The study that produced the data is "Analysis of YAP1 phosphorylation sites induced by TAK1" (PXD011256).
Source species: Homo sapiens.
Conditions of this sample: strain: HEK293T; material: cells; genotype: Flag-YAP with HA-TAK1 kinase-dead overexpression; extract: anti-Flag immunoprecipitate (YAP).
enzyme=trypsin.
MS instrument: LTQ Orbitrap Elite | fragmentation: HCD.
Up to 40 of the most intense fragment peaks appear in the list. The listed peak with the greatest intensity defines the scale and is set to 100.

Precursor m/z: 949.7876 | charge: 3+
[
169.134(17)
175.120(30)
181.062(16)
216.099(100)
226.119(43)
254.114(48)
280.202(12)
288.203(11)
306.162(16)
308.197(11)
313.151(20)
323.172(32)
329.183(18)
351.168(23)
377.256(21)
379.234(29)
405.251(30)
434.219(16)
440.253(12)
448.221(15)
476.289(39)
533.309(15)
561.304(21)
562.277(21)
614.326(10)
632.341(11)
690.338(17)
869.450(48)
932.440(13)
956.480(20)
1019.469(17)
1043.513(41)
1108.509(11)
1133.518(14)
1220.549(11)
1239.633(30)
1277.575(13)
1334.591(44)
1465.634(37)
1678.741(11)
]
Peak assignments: {"y1": 175.120, "y2": 306.162, "y3": 434.219, "y4": 562.277, "y5": 690.338, "y7": 932.440, "y8": 1019.469, "y9": 1133.518, "y10": 1220.549, "y11": 1277.575, "y12": 1334.591, "y13": 1465.634, "y16": 1678.741, "y21^2": 1108.509, "b2": 254.114, "b3": 351.168, "b4": 448.221, "b5": 561.304, "b6": 632.341, "b6-18": 614.326, "a2": 226.119, "a3": 323.172, "a5": 533.309, "QS internal": 216.099, "PPL internal": 308.197, "PQS internal": 313.151, "PPLA internal": 379.234, "PPPL internal": 405.251, "PPPLA internal": 476.289}
Potential peptides:
1. [Formyl]-QPPPLAPQSPQGGVMGGSNSNQQQQMR, probable
Modifications: formylation on the N-terminus | Formula: C116H187N39O41S2 | Mass error: +7.8 ppm | Matched intensity: 74% | Source protein: Transcriptional coactivator YAP1 (YAP1, P46937) | Location: 281-307 | Stretches of unproven order: Q1-P2, P7-Q11, G12-V14, N21-Q22